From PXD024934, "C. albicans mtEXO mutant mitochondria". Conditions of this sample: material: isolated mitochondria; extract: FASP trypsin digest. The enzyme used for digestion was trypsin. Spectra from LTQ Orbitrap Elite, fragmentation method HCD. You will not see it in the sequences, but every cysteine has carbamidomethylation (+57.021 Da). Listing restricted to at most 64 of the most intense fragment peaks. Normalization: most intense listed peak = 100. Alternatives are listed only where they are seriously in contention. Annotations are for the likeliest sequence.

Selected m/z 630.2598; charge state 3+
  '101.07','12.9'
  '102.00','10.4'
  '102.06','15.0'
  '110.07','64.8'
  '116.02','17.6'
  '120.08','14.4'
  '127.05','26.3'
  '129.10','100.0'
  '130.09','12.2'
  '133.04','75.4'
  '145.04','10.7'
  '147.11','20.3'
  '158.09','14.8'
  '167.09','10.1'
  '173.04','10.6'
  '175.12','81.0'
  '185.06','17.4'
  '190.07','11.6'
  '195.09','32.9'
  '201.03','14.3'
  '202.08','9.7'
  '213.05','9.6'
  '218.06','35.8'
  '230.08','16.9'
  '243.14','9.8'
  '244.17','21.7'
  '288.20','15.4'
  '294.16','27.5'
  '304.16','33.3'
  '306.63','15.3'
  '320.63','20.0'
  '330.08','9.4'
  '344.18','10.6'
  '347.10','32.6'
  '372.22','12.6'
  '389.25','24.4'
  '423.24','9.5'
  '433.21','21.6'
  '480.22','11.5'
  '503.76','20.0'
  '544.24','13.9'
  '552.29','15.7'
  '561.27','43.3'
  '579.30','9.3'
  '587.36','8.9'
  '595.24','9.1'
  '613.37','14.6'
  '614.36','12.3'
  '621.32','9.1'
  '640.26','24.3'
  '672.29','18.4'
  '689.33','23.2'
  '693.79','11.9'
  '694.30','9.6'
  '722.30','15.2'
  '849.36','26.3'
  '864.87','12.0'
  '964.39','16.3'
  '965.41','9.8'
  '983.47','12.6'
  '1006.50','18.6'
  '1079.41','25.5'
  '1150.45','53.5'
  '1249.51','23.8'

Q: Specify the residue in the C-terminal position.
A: Arginine (R).

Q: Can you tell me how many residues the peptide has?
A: Peptide length = 16 residues.

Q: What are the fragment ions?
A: y1 at 175.12, y2 at 304.16, y3 at 433.21, y4 at 561.27, y5 at 689.33, y6 at 849.36, y7 at 964.39, y8 at 1079.41, y9 at 1150.45, y10 at 1249.51, y11++ at 693.79, y12++ at 722.30, y15++ at 864.87, b2 at 218.06, b3 at 347.10, b6 at 640.26, b6++ at 320.63, y1-NH3 at 158.09, y4-NH3 at 544.24, a1 at 133.04, a2 at 190.07, int(GH-CO) at 167.09, int(GH) at 195.09, int(VGH) at 294.16, immonium Q at 101.07, immonium E at 102.06, immonium H at 110.07

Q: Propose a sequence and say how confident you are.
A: CGEVGHVADDCQQEER, probability 0.99

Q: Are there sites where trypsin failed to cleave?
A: It has none.

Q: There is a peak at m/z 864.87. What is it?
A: The m/z 864.87 peak is y15++, meaning the last 15 residues (GEVGHVADDCQQEER), charge 2+.